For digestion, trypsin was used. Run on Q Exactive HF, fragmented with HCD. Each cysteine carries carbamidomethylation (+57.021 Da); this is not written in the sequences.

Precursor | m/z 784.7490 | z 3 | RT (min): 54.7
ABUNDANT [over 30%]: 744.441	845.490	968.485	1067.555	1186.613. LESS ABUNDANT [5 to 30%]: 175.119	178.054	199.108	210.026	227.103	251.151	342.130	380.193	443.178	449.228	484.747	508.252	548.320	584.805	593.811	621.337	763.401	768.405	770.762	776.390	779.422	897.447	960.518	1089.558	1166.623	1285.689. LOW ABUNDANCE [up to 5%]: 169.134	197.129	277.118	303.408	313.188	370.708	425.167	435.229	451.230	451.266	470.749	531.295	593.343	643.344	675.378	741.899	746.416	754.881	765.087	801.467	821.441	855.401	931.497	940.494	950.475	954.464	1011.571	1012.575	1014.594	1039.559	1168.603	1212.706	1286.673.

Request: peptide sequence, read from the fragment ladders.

A neutral mass of 2351.225 Da follows from the precursor at m/z 784.7490 with charge 3+.

y series | from C-terminus | start H2O + H+ (19.018):
y1 175.119: +156.101 = R
y3 451.266: +276.147 = a gap (could be L/I + Y, in either order)
y4 548.320: +97.054 = P
y6 744.441: +196.121 = a gap (could be P + V, in either order)
y7 845.490: +101.049 = T
y8 960.518: +115.028 = D
y9 1089.558: +129.040 = E
y10 1186.613: +97.055 = P
y11 1285.689: +99.076 = V
Gap between the last y ion and the whole peptide (MH+): 1066.54 = a gap, not read here

b series | from N-terminus | start H+ (1.007):
b2 251.151: +250.144 = a gap (could be H + L/I, in either order)
b3 380.193: +129.042 = E
b4 451.230: +71.037 = A
b5 508.252: +57.022 = G
b6 621.337: +113.085 = L/I
b7 768.405: +147.068 = F
b8 897.447: +129.042 = E
b9 968.485: +71.038 = A
b10 1067.555: +99.070 = V
b11 1166.623: +99.068 = V

These steps get as far as (250.144 Da)EAGLFEAVVPEDT(196.121 Da)P(276.147 Da)R, leaving the gaps open. Read L as L or I.

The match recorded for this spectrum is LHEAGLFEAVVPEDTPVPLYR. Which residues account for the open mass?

250.144: LH, 250.143 by calculation
196.121: PV, 196.121 by calculation
276.147: LY, 276.147 by calculation
The peptide's calculated mass is 2351.216 Da.

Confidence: firm
Identified fragments: 1186.613 -> y10, 968.485 -> b9, 744.441 -> y6, 845.490 -> y7, 1067.555 -> b10, 897.447 -> b8, 960.518 -> y8, 621.337 -> b6, 175.119 -> y1, 593.811 -> y10^2, 768.405 -> b7, 548.320 -> y4, 449.228 -> b8^2, 342.130 -> internal PED, 227.103 -> internal PE, 484.747 -> b9^2, 199.108 -> internal TP, 1166.623 -> b11, 1089.558 -> y9, 443.178 -> internal PEDT, 1285.689 -> y11, 584.805 -> y10-18^2, 508.252 -> b5, 251.151 -> b2, 380.193 -> b3, 1168.603 -> y10-18, 451.266 -> y3, 593.343 -> a6, 531.295 -> y4-17, 940.494 -> a9, 1039.559 -> a10, 277.118 -> internal FE, 197.129 -> internal VP, 451.230 -> b4, 169.134 -> internal VP-28, 643.344 -> y11^2, 950.475 -> b9-18